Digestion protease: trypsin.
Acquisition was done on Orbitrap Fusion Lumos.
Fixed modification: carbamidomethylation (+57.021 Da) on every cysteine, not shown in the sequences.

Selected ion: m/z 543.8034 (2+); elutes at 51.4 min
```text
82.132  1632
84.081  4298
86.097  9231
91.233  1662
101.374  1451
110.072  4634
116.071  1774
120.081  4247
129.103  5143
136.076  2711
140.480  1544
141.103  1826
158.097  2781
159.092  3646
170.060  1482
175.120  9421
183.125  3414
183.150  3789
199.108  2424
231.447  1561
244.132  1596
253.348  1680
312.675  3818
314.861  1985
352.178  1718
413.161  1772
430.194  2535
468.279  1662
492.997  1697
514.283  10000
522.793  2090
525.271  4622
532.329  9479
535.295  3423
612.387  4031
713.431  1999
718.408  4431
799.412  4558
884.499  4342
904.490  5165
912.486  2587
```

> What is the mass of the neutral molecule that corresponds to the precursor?
From (m/z − 1.00728) × 2 we get 1085.592 Da.

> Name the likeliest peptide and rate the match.
1. [+26.0157]-RWWPFLR: 85%

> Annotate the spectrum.
y1 175.12
y4 532.33
y5 718.41
y6 904.49
b1 183.13
b5 799.41
b6 912.49
b2-NH3 352.18
a6 884.50
precursor-NH3++ 535.30
imm(L/I) 86.10
imm(F) 120.08
imm(W) 159.09

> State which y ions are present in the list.
y1, y4, y5 and y6.